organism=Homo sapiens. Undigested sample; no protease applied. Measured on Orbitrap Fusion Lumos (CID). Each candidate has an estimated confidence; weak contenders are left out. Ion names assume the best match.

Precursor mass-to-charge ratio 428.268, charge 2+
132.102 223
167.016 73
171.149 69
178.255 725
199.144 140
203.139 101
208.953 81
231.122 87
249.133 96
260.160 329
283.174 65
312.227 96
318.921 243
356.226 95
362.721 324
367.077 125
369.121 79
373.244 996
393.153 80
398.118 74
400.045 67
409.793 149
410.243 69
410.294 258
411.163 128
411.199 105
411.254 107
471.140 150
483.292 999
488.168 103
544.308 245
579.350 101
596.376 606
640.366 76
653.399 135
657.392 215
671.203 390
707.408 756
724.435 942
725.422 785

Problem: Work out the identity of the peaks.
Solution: 132.102 is y1 +L; 203.139 is y2 +A; 260.160 is y3 +G; 373.244 is y4 +I; 544.308 is y6 +GN; 657.392 is y7 +I; 199.144 is b2 +VV; 312.227 is b3 +I; 483.292 is b5 +GN; 596.376 is b6 +I; 653.399 is b7 +G; 724.435 is b8 +A; 640.366 is y7-NH3; 579.350 is b6-NH3; 707.408 is b8-NH3; 171.149 is a2

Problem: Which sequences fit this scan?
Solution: VVIGNIGAL, confident